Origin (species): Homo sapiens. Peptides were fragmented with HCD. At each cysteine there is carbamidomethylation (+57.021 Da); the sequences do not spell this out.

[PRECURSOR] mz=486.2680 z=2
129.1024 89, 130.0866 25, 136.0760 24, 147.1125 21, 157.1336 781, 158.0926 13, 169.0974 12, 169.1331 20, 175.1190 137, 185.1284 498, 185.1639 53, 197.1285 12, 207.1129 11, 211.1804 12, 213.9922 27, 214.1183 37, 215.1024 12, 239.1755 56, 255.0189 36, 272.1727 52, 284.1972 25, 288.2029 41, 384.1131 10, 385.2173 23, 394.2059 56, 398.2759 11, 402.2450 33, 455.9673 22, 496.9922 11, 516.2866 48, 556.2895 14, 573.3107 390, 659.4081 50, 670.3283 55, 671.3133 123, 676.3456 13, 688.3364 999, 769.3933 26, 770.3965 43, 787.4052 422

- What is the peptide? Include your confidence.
  1. ALVN(deam)GNNIR	0.99

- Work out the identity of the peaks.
  * 157.1336 = a2
* 158.0926 = y1-17
* 175.1190 = y1
* 185.1284 = b2
* 215.1024 = internal VN(deam)
* 284.1972 = b3
* 288.2029 = y2
* 385.2173 = y3-17
* 394.2059 = y7^2
* 402.2450 = y3
* 516.2866 = y4
* 556.2895 = y5-17
* 573.3107 = y5
* 671.3133 = y6-17
* 688.3364 = y6
* 787.4052 = y7

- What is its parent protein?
  AP-1 complex subunit gamma-1 (AP1G1, O43747), residues 371 to 379.

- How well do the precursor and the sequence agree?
  Error +1.9 ppm vs. calculated m/z 486.2671.

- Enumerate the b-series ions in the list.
  b2 and b3.